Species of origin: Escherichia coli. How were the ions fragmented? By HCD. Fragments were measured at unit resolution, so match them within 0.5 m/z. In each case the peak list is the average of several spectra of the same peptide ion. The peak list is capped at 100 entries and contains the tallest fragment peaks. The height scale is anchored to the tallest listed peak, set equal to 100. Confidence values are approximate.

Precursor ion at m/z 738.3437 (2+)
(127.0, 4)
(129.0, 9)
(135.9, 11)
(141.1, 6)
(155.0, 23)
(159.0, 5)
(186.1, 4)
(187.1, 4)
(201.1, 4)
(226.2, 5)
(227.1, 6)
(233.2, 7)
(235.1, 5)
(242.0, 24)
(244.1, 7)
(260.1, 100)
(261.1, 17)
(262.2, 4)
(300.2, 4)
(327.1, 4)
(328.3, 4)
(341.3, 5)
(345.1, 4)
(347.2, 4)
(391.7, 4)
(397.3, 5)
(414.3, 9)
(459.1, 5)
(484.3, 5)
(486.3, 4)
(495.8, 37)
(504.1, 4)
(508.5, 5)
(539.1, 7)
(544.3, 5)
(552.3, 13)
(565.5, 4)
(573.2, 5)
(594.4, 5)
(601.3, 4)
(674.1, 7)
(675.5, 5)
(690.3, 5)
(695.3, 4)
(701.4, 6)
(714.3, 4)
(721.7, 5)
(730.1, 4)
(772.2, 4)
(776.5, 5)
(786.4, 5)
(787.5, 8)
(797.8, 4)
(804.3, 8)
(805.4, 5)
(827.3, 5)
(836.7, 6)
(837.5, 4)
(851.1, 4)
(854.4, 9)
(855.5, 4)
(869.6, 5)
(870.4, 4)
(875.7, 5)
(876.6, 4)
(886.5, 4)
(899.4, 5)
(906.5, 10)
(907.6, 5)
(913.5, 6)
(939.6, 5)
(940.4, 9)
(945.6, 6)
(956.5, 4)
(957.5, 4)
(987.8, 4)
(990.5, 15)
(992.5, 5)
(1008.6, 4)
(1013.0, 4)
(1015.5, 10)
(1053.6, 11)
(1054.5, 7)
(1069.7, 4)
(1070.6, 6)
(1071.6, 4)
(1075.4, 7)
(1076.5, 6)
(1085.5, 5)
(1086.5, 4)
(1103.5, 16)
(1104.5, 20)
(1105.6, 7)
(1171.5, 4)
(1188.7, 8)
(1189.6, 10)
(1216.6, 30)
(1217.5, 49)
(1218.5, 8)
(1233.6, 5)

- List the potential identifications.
  YPAGDYHADLLPGS (confident, 99%)

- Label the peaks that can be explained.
  260.1 y3 | 495.8 b9(2+) | 1216.6 b11 | 242.0 y3-H2O | 261.1 b2 | 1103.5 b10 | 990.5 b9 | 552.3 b10(2+) | 804.3 b7 | 233.2 a2 | 1075.4 a10 | 786.4 b7-H2O | 805.4 b7 M+1 | 1085.5 b10-H2O | 601.3 y6 | 504.1 b5

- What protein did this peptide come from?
  Intermembrane phospholipid transport system ATP-binding protein MlaF (mlaF, P63386), residues 256 to 269.

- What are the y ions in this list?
  y3 and y6.

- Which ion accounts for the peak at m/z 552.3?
  Assignment for m/z 552.3: b10(2+), i.e. the first 10 residues (YPAGDYHADL), charge 2+.

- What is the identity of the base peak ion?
  The identity of the m/z 260.1 peak is y3: the last 3 residues (PGS), charge 1+.